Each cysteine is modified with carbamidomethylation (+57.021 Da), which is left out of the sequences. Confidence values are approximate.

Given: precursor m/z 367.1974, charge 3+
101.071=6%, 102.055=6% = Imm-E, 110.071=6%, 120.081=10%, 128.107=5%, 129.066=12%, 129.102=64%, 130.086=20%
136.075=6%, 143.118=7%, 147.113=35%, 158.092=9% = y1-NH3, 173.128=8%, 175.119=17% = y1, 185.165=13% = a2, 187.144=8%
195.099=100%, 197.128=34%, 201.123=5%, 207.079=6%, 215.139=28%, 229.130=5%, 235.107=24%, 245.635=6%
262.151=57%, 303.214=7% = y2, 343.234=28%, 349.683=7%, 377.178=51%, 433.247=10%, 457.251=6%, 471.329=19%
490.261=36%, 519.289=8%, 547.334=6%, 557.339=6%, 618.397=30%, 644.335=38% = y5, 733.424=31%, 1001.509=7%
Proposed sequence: LVGADPEDKR (0.90)
Modified residues: none | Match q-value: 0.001 | Order taken from the database: L1-D5, P6-D8

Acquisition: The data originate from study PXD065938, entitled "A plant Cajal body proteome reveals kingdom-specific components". Sample species: Nicotiana benthamiana. Sample conditions: material: leaf nuclear fractions and isolated Cajal bodies; extract: fluorescence-activated sorted nuclei and particles, crosslink reversed; method: label-free, Orbitrap Exploris 480, top20 HCD; pooled peak list. Proteins were cut into peptides with trypsin. Peaks come from MaxQuant's processed lists, in which most multiply charged fragments are given as 1+.